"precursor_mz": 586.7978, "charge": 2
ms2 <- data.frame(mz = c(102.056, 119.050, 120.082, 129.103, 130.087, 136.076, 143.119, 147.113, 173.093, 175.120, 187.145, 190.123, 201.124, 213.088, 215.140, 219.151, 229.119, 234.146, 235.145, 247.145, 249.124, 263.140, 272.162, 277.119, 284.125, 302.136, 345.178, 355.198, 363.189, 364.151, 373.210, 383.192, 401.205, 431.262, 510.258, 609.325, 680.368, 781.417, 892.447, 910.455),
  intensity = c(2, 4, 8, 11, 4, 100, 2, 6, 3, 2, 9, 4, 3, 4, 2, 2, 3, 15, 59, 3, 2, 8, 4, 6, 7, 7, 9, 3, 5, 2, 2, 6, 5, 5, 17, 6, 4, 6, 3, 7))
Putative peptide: YVETAVFESK 0.99
Precursor error: +4.2 ppm; Bond coverage: 8 of 9; Protein match: 6-bladed beta-propeller (HMPREF9195_01693, A0AA87TE89); Residues: 135-144; Residues the ladder does not order: Y1-V2
Assignments:
102.056 → immonium E
120.082 → immonium F
129.103 → y(1)-H2O
130.087 → y(1)-NH3
136.076 → immonium Y
147.113 → y(1)
173.093 → internal-TA
201.124 → internal-VE-CO
219.151 → internal-VF-CO
229.119 → internal-VE
234.146 → y(2)
235.145 → a(2)
247.145 → internal-VF
249.124 → internal-FE-CO
263.140 → b(2)
272.162 → internal-TAV
277.119 → internal-FE
284.125 → internal-ETA-H2O
302.136 → internal-ETA
345.178 → y(3)-H2O
363.189 → y(3)
364.151 → internal-FES
401.205 → internal-VETA
510.258 → y(4)
609.325 → y(5)
680.368 → y(6)
781.417 → y(7)
892.447 → y(8)-H2O
910.455 → y(8)

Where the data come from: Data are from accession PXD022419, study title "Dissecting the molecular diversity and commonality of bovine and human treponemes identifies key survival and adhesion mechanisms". Sample conditions: organism: Treponema sp. T19; material: cell pellet. The protease used was trypsin. Spectra from Q Exactive.